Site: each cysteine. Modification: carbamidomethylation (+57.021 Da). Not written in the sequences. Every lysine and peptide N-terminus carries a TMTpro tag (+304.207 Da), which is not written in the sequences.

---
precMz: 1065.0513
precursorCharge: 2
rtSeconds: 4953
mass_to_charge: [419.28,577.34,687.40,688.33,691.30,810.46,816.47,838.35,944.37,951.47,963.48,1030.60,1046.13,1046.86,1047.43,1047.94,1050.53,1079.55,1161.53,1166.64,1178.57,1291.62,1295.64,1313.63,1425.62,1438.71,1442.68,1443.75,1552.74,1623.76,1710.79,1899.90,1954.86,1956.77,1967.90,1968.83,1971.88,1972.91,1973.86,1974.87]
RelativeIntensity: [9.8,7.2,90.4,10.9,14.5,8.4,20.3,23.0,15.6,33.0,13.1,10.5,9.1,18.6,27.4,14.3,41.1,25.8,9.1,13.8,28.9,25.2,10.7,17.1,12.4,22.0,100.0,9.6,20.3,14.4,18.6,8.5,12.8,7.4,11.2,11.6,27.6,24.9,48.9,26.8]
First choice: NSANFLQSFEPSSIQR
Est. probability: 99%
Other candidates: none close
Chemical formula: C87[13C]7H146N24[15N]2O30; Calculated monoisotopic mass: 2128.0874 Da; Protein match: glycerophosphodiester phosphodiesterase (KY5_1352c, A0A291Q3N0); Position in protein: 233-248
Peak annotations:
419.28 → b1+
577.34 → b3+
687.40 → y6+
688.33 → y6+ isotope
691.30 → b4+
810.46 → a5+
816.47 → y7+
838.35 → b5+
951.47 → b6+
963.48 → y8+
1050.53 → y9+
1079.55 → b7+
1161.53 → y10-NH3+
1166.64 → b8+
1178.57 → y10+
1291.62 → y11+
1295.64 → b9-H2O+
1313.63 → b9+
1425.62 → b10-NH3+
1438.71 → y12+
1442.68 → b10+
1443.75 → b10+ isotope
1552.74 → y13+
1623.76 → y14+
1710.79 → y15+
1954.86 → b15+

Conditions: The specimen is from Streptomyces formicae. Sample details: material: whole-cell biomass; medium: SFM agar; time: 5 days growth. Proteins were subjected to digestion with trypsin. Acquired on Orbitrap Eclipse with CID. Expect fragment mass errors of up to 0.5 m/z.